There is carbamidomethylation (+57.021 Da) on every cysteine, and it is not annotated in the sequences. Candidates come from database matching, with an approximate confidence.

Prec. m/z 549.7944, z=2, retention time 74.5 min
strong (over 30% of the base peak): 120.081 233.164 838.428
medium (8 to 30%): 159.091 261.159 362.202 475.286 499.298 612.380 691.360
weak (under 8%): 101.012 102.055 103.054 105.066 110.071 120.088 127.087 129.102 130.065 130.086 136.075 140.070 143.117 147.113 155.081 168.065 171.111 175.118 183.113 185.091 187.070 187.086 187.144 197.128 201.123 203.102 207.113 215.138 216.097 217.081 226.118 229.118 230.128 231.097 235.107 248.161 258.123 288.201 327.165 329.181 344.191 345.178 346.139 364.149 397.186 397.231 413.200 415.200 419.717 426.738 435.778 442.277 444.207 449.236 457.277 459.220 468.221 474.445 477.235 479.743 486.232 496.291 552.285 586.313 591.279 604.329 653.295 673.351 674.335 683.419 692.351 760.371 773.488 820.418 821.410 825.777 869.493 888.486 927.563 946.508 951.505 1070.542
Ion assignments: 147.113 [y1], 248.161 [y2], 362.202 [y3], 475.286 [y4], 604.329 [y5], 691.360 [y6], 838.428 [y7], 419.717 [y7^2], 951.505 [y8], 261.159 [b2], 129.102 [y1-H2O], 130.086 [y1-NH3], 344.191 [y3-H2O], 345.178 [y3-NH3], 457.277 [y4-H2O], 586.313 [y5-H2O], 673.351 [y6-H2O], 674.335 [y6-NH3], 820.418 [y7-H2O], 233.164 [a2], 207.113 [int FS-CO], 216.097 [int NT], 217.081 [int SE], 235.107 [int FS], 329.181 [int INT], 346.139 [int FSE-H2O], 364.149 [int FSE], 444.207 [int SEIN], 477.235 [int IFSE], 102.055 [E immonium], 120.081 [F immonium]
First choice: FIFSEINTK
Confidence: 99%
Elemental formula: C52H79N11O15
Calculated mass: 1097.5757 Da
Error: -1.3 ppm
Backbone bonds with an ion: 8 of 8
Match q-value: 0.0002
Protein match: ERBB-3 BINDING PROTEIN 1 (AXG93_1774s1310, A0A176W361)
Stretches of unproven order: none

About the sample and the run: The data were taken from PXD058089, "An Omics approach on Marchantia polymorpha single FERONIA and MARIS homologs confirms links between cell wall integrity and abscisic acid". The sample analysed here came from Marchantia polymorpha. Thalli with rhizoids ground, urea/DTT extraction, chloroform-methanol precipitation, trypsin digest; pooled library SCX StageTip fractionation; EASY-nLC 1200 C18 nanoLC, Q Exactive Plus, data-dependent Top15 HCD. Sample details: run type: fraction series; material: thallus with rhizoids; pooled conditions: Tak-1, Tak-2, Mpfer-1, Mpmri-1; extract: strong cation exchange fractionation; fraction: SCX fraction 7. Protease used: trypsin. Instrument used: Q Exactive Plus. Fragmentation used: HCD.